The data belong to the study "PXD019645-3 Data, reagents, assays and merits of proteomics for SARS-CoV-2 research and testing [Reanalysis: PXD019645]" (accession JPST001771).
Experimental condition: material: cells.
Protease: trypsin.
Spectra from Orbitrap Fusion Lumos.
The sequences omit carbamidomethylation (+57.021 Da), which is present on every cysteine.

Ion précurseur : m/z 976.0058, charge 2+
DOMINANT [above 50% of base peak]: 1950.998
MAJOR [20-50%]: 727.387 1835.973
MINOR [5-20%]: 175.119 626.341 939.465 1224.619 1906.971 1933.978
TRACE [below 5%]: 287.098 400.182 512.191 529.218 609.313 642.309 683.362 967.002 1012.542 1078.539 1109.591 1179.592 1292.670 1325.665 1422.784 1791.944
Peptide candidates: {"DGNLELLTRPDTPPWAR": "99%"}
Modifications: none; Elemental formula: C86H135N25O27; Calculated mass: 1949.9959 Da; Error: +0.6 ppm; Explained intensity: 91%; Precursor neutral mass: 1949.997 Da; Order taken from the database: G2-N3, L7-R9, P13-A16
Fragment assignments: precursor (1950.998) | y6 (727.387) | y16 (1835.973) | b11 (1224.619) | y8 (939.465) | y5 (626.341) | y1 (175.119) | y12 (1422.784) | b3 (287.098) | y10-NH3 (1179.592) | b10 (1109.591) | b12 (1325.665) | y11-NH3 (1292.670) | b9 (1012.542) | y5-NH3 (609.313) | precursor-H2O(2+) (967.002) | b4 (400.182) | b6 (642.309) | y9-NH3 (1078.539)